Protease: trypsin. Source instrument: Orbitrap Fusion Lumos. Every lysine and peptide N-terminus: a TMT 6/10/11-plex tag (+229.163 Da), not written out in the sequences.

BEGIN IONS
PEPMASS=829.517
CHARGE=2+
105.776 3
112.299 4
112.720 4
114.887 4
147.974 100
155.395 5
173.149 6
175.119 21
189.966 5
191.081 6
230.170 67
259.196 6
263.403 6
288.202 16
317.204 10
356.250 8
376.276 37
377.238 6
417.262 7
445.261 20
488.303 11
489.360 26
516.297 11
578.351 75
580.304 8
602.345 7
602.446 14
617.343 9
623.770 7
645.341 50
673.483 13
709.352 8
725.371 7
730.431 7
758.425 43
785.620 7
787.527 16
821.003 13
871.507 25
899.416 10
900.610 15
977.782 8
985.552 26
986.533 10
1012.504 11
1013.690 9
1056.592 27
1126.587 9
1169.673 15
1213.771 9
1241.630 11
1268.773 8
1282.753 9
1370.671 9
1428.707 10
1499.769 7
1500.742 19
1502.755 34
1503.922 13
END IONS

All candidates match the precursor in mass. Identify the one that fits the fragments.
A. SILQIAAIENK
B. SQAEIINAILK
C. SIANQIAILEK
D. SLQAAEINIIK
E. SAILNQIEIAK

Candidate B: SQAEIINAILK.

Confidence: 0.99
Explained peaks:
ion	m/z
intact tag	230.170
b1	317.204
y1	376.276
a2	417.262
b2	445.261
a3	488.303
y2	489.360
b3	516.297
y3	602.446
a4	617.343
b4	645.341
y4	673.483
a5	730.431
b5	758.425
y5	787.527
precursor-17(2+)	821.003
b6	871.507
y6	900.610
b7	985.552
y7	1013.690
b8	1056.592
b9	1169.673
y9	1213.771
b10	1282.753